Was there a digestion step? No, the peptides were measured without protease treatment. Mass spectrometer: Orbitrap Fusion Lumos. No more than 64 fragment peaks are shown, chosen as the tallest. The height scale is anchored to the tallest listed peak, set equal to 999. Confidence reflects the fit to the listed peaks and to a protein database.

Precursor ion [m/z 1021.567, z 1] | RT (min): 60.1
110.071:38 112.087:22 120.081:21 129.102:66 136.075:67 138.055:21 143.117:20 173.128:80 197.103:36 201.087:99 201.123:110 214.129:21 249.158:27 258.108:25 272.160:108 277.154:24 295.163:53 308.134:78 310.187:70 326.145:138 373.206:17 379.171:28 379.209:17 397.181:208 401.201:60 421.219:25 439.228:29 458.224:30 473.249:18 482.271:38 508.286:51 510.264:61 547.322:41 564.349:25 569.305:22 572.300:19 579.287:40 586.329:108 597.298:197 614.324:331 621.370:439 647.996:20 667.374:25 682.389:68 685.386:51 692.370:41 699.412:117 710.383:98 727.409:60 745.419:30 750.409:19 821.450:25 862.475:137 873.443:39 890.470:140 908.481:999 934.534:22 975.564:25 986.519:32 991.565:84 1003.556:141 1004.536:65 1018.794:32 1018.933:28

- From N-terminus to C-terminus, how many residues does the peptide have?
  9 amino acid residues.

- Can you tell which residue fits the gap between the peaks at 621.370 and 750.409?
  The match is glutamate (E): gap 129.039, residue mass 129.043.

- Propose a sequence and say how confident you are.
  SLAEGRLYL
How sure: almost certain
Other contenders: -

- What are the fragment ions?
  295.163 = y2 | 564.349 = y4 | 621.370 = y5 | 750.409 = y6 | 821.450 = y7 | 934.534 = y8 | 201.123 = b2 | 272.160 = b3 | 401.201 = b4 | 458.224 = b5 | 614.324 = b6 | 727.409 = b7 | 890.470 = b8 | 277.154 = y2-H2O | 547.322 = y4-NH3 | 597.298 = b6-NH3 | 710.383 = b7-NH3 | 873.443 = b8-NH3 | 173.128 = a2 | 373.206 = a4 | 586.329 = a6 | 699.412 = a7 | 862.475 = a8 | 1003.556 = parent-H2O | 1004.536 = parent-NH3 | 201.087 = internal-AE | 214.129 = internal-GR | 258.108 = internal-AEG | 112.087 = imm. R-NH3 | 136.075 = imm. Y